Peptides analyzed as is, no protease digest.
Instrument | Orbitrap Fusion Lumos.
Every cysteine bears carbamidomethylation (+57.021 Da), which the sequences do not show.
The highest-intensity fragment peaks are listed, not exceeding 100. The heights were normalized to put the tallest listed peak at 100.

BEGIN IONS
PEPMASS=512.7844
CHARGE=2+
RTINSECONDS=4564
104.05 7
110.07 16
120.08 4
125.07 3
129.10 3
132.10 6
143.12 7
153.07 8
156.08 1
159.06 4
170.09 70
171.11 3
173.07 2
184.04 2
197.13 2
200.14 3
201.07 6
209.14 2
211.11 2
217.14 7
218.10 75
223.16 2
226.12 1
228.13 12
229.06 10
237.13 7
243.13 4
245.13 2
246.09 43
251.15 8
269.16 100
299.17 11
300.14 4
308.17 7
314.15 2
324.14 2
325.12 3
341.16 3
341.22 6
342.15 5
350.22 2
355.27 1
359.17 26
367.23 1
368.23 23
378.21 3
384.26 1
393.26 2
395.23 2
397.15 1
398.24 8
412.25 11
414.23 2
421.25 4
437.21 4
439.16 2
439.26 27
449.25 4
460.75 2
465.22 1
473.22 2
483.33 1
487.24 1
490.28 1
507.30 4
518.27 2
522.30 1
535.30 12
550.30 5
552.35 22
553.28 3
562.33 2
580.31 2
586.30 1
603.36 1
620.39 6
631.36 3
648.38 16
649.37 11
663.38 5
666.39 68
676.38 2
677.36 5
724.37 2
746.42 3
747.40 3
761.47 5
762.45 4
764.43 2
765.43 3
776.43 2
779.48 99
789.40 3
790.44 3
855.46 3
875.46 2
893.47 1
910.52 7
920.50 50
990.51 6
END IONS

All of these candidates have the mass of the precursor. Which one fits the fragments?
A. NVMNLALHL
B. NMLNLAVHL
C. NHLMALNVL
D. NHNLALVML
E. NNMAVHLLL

B
b and y ions matched: 4 for A, 12 for B, 3 for C, 3 for D and 3 for E.

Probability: 99%
Ion assignments:
* 104.05 = Imm-M
* 110.07 = Imm-H
* 132.10 = y1+
* 143.12 = internal AV-CO
* 171.11 = internal AV
* 200.14 = internal LN-CO
* 209.14 = internal VH-CO
* 217.14 = internal ML-CO
* 218.10 = a2+
* 228.13 = internal LN
* 229.06 = b2-NH3+
* 237.13 = internal VH
* 245.13 = internal ML
* 246.09 = b2+
* 251.15 = y2-H2O+
* 269.16 = y2+
* 299.17 = internal NLA
* 308.17 = internal AVH
* 341.16 = b3-H2O+
* 341.22 = internal LNL
* 342.15 = b3-NH3+
* 350.22 = y3-H2O+
* 359.17 = b3+
* 368.23 = y3+
* 398.24 = internal NLAV
* 412.25 = internal LNLA
* 421.25 = y4-H2O+
* 439.26 = y4+
* 473.22 = b4+
* 552.35 = y5+
* 586.30 = b5+
* 649.37 = y6-NH3+
* 666.39 = y6+
* 762.45 = y7-NH3+
* 779.48 = y7+
* 875.46 = b8-H2O+
* 910.52 = y8+